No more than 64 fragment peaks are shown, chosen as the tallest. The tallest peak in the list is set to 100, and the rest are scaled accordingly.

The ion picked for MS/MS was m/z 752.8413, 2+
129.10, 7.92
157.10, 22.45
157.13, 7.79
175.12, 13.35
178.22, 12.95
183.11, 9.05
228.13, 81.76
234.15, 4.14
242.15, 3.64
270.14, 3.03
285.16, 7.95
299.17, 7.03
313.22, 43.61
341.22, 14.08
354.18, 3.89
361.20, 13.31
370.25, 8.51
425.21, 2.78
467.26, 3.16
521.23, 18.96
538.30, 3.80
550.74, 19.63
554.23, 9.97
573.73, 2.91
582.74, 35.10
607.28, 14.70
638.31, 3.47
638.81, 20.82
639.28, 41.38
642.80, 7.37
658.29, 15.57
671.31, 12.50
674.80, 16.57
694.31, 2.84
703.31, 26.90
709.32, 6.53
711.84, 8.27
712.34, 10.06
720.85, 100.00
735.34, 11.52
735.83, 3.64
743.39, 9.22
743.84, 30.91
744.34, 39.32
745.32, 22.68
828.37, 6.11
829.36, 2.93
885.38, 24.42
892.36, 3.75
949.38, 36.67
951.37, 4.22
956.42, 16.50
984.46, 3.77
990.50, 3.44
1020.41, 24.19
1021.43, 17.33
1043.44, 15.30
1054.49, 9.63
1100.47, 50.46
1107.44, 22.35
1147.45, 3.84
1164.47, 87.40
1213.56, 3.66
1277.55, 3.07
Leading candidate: VGAIGSAGM[+15.9949]SHC[+57.0215]WR (almost certain, 99%)
Mods: oxidation on M9 and carbamidomethylation on C12
Molecular formula: C62H97N21O19S2
Share of listed intensity explained: 86%
Bond coverage: 13 of 13
Precursor neutral mass: 1503.668 Da
Peak labels:
| m/z | ion |
|---|---|
| 129.10 | a2 |
| 157.10 | b2 |
| 175.12 | y1 |
| 228.13 | b3 |
| 242.15 | GAI internal |
| 299.17 | GAIG internal |
| 313.22 | a4 |
| 341.22 | b4 |
| 361.20 | y2 |
| 467.26 | b6-H2O |
| 521.23 | y3 |
| 538.30 | b7-H2O |
| 550.74 | y10-CH4SO++ |
| 554.23 | y9++ |
| 573.73 | y10-H2O++ |
| 582.74 | y10++ |
| 607.28 | y11-CH4SO++ |
| 639.28 | y11++ |
| 642.80 | y12-CH4SO++ |
| 658.29 | y4 |
| 671.31 | y13-CH4SO++ |
| 674.80 | y12++ |
| 694.31 | y13-H2O++ |
| 703.31 | y13++ |
| 720.85 | precursor-CH4SO++ |
| 743.84 | precursor-H2O++ |
| 744.34 | precursor-H2O++ isotope |
| 745.32 | y5 |
| 885.38 | y7-CH4SO |
| 892.36 | y6 |
| 949.38 | y7 |
| 956.42 | y8-CH4SO |
| 984.46 | b11 |
| 1020.41 | y8 |
| 1021.43 | y8 isotope |
| 1043.44 | y9-CH4SO |
| 1100.47 | y10-CH4SO |
| 1107.44 | y9 |
| 1147.45 | y10-NH3 |
| 1164.47 | y10 |
| 1213.56 | y11-CH4SO |
| 1277.55 | y11 |

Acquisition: Experimental condition: run type: standard; material: synthetic tryptic peptide pool. Recorded with HCD fragmentation (instrument: Orbitrap Fusion ETD). These are synthetic peptides, not a digest.